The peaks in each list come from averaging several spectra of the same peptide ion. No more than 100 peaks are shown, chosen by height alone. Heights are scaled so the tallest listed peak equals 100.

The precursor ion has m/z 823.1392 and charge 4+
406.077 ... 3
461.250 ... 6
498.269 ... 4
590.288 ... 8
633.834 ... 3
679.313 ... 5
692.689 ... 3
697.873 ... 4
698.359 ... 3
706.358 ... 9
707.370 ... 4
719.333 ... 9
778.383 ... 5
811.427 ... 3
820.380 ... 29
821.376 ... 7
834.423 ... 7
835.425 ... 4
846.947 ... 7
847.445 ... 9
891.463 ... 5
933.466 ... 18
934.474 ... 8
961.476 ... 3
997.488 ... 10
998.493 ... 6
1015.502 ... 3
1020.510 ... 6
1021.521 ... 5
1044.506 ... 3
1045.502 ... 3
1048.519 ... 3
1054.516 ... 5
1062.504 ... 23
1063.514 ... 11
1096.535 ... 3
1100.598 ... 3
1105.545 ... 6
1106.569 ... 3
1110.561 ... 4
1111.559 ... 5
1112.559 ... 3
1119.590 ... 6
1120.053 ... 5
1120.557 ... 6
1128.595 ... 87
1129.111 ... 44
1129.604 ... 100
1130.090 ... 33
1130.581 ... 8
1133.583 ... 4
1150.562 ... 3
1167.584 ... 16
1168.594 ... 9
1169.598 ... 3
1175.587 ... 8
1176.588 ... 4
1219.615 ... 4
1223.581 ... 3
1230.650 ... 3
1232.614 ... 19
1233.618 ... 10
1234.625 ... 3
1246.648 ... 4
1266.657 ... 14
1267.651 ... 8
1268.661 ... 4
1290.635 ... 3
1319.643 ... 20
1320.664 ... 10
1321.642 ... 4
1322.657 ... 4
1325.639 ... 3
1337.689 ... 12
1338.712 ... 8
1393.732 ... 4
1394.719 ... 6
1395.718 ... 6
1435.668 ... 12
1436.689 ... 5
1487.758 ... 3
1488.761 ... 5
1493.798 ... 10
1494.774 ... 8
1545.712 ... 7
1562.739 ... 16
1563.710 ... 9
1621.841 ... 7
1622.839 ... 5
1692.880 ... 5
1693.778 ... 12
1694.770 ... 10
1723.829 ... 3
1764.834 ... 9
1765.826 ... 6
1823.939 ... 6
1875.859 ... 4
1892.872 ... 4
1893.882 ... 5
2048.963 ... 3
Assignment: M[+15.9949]DAFIQYGIVAGVQAM[+15.9949]QDSGLEITEENATR, 0.90
Modified residues: oxidation on M1 and oxidation on M16 | Chemical formula: C139H221N37O51S2 | Explained intensity: 24% | From protein: 3-oxoacyl-[acyl-carrier-protein] synthase 2 (fabF, P0AAI5) | Taxon: Escherichia coli | Stretches of unproven order: M1-M16, Q17-D18, N27-R30
Annotation: y4 at 461.250; y5 at 590.288; y6 at 719.333; y7 at 820.380; y8 at 933.466; y9 at 1062.504; y10 at 1175.587; y11 at 1232.614; y12 at 1319.643; y14 at 1562.739; y9-H2O at 1044.506; y14-NH3 at 1545.712; b7-CH4SO at 821.376; y8 13C at 934.474; y9-H2O 13C at 1045.502; y9 13C at 1063.514; y10 13C at 1176.588; y11 13C at 1233.618; y11 13C2 at 1234.625; y12 13C at 1320.664

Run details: Sample source (organism): Escherichia coli. Fragmentation mode: HCD.